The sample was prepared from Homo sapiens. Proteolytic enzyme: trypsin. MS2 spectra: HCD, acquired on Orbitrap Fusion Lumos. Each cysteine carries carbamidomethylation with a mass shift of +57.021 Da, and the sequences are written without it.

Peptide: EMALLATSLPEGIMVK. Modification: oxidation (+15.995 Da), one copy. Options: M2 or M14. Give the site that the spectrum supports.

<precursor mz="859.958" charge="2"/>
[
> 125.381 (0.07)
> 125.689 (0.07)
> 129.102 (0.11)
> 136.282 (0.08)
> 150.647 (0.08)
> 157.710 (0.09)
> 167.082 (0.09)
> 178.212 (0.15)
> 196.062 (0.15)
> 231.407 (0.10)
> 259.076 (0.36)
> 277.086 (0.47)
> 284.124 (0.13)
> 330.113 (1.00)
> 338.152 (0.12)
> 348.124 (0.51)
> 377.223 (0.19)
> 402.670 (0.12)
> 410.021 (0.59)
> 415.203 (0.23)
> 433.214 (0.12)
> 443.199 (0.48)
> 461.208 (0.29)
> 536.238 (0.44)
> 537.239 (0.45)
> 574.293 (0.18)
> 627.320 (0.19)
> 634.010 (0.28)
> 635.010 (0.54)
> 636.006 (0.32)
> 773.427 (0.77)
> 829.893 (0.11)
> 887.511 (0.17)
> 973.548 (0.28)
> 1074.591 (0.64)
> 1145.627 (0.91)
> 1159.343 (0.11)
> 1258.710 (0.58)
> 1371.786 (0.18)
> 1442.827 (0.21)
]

Result: site M2, EM(ox)ALLATSLPEGIMVK. Fits M2, not M14: y7 at 773.427, y10 at 1074.591 and y11 at 1145.627.

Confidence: very strong
Identified fragments: 377.223 y3; 773.427 y7; 973.548 y9; 1074.591 y10; 1145.627 y11; 1258.710 y12; 1371.786 y13; 1442.827 y14; 277.086 b2; 348.124 b3; 461.208 b4; 574.293 b5; 129.102 y1-H2O; 259.076 b2-H2O; 284.124 b3-CH4SO; 330.113 b3-H2O; 443.199 b4-H2O; 627.320 b6-H2O; 433.214 a4